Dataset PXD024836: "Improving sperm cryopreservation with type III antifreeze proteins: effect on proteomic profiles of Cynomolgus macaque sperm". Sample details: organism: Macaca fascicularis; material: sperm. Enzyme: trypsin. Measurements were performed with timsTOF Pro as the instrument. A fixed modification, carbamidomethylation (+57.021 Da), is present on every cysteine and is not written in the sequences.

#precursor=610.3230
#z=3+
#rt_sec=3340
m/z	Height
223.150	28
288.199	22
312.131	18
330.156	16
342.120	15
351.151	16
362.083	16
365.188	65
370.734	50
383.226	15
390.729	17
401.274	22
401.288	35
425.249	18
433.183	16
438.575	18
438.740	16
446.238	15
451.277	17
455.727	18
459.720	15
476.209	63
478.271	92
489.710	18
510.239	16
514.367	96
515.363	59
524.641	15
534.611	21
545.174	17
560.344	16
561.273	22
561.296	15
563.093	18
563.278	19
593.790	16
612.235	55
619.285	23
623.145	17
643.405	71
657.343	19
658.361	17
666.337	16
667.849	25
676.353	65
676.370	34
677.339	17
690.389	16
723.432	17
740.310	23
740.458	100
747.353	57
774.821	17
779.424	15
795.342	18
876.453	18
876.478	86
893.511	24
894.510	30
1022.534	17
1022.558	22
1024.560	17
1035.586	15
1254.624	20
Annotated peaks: 288.199: y(2); 401.288: y(3); 514.367: y(4); 643.405: y(5); 740.458: y(6); 370.734: y(6)^2+; 1022.558: y(9); 1254.624: y(11); 676.353: y(12)^2+; 534.611: y(14)^3+; 365.188: b(3); 478.271: b(4); 676.370: b(6); 459.720: b(8)^2+; 593.790: b(11)^2+; 723.432: y(6)-17; 390.729: y(7)-17^2+; 893.511: y(8)-18; 894.510: y(8)-17; 667.849: y(12)-17^2+; 658.361: b(6)-18; 612.235: internal PTME[-18.0106]NG
Ranking:
  NLHIPTME[-18.0106]NGPELILR (50%)
  NLHIPT[-18.0106]MENGPELILR (5%)
  another sequence or form (45%)